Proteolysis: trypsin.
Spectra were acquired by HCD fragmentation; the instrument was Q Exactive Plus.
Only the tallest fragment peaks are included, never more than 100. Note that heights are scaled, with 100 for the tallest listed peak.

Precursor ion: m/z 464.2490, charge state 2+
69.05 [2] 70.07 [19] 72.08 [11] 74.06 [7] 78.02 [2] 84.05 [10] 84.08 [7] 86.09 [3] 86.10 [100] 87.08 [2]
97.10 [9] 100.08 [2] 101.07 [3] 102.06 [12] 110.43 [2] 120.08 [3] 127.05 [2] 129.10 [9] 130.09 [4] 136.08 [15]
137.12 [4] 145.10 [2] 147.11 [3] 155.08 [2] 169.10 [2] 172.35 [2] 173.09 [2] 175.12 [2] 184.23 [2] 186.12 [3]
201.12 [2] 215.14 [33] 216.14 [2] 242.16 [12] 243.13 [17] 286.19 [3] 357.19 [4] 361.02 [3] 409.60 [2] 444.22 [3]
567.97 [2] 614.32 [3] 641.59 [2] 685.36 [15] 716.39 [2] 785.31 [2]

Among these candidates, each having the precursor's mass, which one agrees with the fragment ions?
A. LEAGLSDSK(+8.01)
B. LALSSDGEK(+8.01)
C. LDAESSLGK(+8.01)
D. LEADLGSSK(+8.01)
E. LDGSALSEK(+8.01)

Select A (LEAGLSDSK(+8.01)).

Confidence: 99%
Fragment ions:
y2: 242.16
y3: 357.19
y4: 444.22
y6: 614.32
y7: 685.36
b2: 243.13
y1-H2O: 137.12
a2: 215.14
int. LS: 201.12
immonium E-H2O: 84.05
immonium L/I: 86.10
immonium E: 102.06